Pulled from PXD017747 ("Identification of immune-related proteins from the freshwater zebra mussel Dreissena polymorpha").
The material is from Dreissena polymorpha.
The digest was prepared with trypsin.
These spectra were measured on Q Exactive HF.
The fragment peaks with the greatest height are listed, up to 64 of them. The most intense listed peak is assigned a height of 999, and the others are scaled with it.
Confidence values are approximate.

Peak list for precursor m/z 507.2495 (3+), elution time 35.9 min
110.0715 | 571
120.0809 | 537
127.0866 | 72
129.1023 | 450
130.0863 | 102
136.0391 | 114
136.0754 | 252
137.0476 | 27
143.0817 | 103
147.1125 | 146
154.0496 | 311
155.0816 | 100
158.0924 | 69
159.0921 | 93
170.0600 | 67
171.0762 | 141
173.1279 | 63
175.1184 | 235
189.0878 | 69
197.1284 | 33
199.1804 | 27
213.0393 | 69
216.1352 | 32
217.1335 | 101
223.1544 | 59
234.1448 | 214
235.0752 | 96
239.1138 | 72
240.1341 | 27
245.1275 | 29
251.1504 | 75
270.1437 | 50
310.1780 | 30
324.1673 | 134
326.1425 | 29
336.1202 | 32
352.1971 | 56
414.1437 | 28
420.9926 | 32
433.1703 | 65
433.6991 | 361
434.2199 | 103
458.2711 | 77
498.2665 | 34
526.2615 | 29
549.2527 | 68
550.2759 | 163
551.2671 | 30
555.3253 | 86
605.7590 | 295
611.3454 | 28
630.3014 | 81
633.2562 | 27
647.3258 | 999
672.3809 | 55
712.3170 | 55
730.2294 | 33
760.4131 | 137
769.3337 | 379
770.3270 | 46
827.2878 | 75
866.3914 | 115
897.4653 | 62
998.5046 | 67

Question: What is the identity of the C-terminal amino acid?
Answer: Arginine, R.

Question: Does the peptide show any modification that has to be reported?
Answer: Yes, it bears oxidation on M2.

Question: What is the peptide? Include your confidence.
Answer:
#1 SM[+15.9949]STVTHLPGGNFR | confident, 99%

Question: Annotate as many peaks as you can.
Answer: immonium H (110.07), immonium F (120.08), y1-NH3 (158.09), b2-CH4SO (171.08), y1 (175.12), b2 (235.08), y6++ (324.17), internal M[+15.9949]ST (336.12), internal THL (352.20), y5 (550.28), y6-NH3 (630.30), y6 (647.33), y7 (760.41), y8 (897.47), y9 (998.50)